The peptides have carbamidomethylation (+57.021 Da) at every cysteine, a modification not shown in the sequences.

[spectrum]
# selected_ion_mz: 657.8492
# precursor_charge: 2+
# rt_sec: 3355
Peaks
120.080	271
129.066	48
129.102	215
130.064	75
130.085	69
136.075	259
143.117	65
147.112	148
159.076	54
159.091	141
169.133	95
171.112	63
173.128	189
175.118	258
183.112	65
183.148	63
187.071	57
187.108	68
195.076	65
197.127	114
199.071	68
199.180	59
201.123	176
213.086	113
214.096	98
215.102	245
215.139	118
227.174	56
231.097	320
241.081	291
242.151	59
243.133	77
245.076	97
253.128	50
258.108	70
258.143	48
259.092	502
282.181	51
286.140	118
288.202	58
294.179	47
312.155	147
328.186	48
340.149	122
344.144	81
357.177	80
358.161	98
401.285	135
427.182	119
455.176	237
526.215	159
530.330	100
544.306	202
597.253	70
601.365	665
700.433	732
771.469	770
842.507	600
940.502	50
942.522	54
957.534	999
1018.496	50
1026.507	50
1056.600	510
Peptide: EEVDAAVAELLR (prob. 99%)
Modifications: none; Chemical formula: C56H95N15O21; Mass error: +0.9 ppm; Explained intensity: 71%
Explained peaks: [(143.117, "AV-CO internal"), (159.076, "DA-CO internal"), (171.112, "AV internal"), (175.118, "y1"), (187.071, "DA internal"), (187.108, "VD-CO internal"), (199.180, "LL-CO internal"), (215.102, "VD internal"), (215.139, "EL-CO internal"), (227.174, "LL internal"), (231.097, "a2"), (241.081, "b2-H2O"), (242.151, "AAV internal"), (243.133, "EL internal"), (258.108, "DAA internal"), (259.092, "b2"), (286.140, "VDA internal"), (288.202, "y2"), (340.149, "b3-H2O"), (344.144, "EVD internal"), (357.177, "VDAA internal"), (358.161, "b3"), (401.285, "y3"), (455.176, "b4-H2O"), (526.215, "b5-H2O"), (530.330, "y4"), (597.253, "b6-H2O"), (601.365, "y5"), (700.433, "y6"), (771.469, "y7"), (842.507, "y8"), (940.502, "y9-NH3"), (957.534, "y9"), (1056.600, "y10")]

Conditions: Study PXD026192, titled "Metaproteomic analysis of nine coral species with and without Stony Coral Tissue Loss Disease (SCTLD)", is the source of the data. Sample conditions: organism: Dichocoenia stokesii; material: coral nubbin (tissue with skeleton). The proteins were cleaved with trypsin. Acquired on Orbitrap Fusion Lumos.